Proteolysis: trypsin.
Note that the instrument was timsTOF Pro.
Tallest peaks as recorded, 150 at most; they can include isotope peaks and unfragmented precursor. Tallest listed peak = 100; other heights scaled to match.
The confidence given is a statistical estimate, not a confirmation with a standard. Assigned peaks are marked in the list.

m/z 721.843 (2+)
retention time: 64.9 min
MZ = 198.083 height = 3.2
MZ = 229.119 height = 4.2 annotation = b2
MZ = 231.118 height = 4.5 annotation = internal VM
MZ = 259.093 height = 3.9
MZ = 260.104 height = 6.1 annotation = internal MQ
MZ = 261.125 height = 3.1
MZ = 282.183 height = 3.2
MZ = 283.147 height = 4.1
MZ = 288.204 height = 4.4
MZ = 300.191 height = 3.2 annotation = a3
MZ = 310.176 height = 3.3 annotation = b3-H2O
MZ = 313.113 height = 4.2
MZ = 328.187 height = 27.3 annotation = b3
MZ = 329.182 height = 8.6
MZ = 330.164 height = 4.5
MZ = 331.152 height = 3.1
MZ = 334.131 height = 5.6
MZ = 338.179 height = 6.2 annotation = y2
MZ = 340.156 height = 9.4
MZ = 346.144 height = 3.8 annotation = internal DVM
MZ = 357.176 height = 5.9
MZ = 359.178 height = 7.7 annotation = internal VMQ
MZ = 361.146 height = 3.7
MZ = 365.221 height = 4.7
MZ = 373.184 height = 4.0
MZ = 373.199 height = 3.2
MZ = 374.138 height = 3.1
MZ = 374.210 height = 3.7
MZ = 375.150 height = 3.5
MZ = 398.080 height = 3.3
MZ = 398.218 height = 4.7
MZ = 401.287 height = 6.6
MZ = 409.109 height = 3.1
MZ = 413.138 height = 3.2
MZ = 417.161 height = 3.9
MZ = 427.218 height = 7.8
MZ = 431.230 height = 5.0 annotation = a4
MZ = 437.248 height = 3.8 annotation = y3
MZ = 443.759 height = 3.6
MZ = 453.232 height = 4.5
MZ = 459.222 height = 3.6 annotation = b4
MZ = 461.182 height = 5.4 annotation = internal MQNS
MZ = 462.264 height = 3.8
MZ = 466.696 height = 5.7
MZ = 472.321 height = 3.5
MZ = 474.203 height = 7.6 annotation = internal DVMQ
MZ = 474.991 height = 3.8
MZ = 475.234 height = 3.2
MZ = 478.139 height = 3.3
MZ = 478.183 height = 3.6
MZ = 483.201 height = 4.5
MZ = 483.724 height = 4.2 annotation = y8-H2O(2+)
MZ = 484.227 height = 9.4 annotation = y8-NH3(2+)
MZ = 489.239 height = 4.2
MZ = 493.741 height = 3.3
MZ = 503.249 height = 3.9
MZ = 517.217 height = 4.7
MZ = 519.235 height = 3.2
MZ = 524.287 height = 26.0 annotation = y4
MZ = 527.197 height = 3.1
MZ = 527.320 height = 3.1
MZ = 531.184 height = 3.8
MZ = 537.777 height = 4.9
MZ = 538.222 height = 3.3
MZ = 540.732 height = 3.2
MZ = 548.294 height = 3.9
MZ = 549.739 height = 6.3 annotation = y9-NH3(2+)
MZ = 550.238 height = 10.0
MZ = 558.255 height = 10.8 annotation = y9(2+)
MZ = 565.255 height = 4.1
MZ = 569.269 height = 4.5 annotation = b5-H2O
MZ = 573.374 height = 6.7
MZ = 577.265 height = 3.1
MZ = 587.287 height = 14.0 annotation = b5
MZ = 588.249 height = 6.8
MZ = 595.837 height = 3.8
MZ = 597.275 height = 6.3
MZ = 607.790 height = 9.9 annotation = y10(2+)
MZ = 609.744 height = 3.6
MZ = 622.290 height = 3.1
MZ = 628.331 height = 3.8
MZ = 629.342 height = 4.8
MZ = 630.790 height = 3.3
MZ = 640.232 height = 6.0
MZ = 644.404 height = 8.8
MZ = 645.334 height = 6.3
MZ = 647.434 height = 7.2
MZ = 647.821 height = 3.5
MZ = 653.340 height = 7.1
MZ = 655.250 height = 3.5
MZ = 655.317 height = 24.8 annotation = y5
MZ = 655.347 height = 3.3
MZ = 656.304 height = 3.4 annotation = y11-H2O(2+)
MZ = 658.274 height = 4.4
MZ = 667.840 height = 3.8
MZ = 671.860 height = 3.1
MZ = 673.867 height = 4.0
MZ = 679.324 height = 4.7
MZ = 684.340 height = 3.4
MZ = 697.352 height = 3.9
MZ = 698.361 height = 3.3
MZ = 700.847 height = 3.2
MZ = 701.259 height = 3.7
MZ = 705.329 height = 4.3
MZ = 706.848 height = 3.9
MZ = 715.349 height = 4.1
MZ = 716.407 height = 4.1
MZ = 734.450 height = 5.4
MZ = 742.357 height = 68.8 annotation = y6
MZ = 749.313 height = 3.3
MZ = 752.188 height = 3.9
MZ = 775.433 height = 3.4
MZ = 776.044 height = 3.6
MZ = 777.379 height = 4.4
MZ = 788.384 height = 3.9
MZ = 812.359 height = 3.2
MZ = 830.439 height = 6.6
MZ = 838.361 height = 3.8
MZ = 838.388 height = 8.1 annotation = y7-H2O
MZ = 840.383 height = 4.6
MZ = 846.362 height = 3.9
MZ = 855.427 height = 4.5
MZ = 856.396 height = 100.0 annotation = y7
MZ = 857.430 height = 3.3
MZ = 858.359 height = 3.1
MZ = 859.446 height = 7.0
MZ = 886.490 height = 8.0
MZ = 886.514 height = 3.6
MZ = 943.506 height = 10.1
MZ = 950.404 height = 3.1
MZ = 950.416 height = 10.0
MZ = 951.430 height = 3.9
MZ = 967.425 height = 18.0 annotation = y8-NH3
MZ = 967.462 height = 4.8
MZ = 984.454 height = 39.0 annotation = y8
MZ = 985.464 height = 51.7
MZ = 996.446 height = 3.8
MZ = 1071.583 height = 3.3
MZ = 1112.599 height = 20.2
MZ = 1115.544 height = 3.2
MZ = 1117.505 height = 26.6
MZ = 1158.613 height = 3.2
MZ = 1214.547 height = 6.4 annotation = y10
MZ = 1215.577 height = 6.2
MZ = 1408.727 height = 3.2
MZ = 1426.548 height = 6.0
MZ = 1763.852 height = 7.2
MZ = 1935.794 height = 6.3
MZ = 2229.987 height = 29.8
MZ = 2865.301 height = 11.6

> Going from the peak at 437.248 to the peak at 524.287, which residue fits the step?
gap=87.039; residue=serine (S); residue mass=87.032

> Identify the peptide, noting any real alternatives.
LDVMQNSMSVYR
Est. probability: 99%
Alternatives: nothing close